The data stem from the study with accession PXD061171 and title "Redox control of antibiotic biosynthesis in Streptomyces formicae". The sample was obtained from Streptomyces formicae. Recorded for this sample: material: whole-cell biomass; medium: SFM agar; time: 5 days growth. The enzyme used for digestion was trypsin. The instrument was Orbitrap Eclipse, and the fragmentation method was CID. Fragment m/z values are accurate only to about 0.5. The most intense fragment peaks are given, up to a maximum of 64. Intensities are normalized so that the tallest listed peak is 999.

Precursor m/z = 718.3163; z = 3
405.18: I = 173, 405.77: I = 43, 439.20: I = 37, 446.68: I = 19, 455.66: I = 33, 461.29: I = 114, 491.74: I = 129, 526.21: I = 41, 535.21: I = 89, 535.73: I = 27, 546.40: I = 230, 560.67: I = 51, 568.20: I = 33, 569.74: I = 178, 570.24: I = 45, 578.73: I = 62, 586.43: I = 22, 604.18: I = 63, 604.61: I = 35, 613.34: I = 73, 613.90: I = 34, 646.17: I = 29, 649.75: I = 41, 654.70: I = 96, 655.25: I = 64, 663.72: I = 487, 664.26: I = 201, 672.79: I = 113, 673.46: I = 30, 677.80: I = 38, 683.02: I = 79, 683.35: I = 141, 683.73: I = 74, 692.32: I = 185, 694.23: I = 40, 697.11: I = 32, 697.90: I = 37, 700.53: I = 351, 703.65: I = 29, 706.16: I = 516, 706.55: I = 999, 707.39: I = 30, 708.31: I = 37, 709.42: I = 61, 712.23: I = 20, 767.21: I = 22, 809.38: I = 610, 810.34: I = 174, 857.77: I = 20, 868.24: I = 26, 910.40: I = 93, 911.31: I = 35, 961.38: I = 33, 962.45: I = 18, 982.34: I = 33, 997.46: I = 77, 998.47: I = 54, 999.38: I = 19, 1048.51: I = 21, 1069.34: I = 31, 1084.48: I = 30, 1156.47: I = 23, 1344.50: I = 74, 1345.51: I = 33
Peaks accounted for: 439.20 = y3 +TYR, 568.20 = y4 +E, 655.25 = y5 +S, 809.38 = y7 +PG, 405.18 = y7²⁺, 910.40 = y8 +T, 455.66 = y8²⁺, 997.46 = y9 +S, 1084.48 = y10 +S, 586.43 = y11²⁺ +S, 708.31 = b3 +[TMTpro]-WGC[Carbamidomethyl], 982.34 = b6 +C[Carbamidomethyl]GG, 491.74 = b6²⁺, 535.21 = b7²⁺ +S, 1156.47 = b8 +S, 578.73 = b8²⁺, 1344.50 = b10 +ST, 672.79 = b10²⁺, 569.74 = b8-H2O²⁺, 663.72 = b10-H2O²⁺, 810.34 = y7 13C, 911.31 = y8 13C, 998.47 = y9 13C, 1345.51 = b10 13C
Top hit: [TMTpro]-WGC[Carbamidomethyl]C[Carbamidomethyl]GGSSSTPGSETYR - confident, 99%
Theoretical neutral mass: 2151.9274 Da
Intensity explained: 40%
Source protein: Zinc carboxypeptidase (KY5_5133c, A0A291QEK4)
Location: 270-286
Taxon: Streptomyces formicae
Precursor neutral mass: 2151.927 Da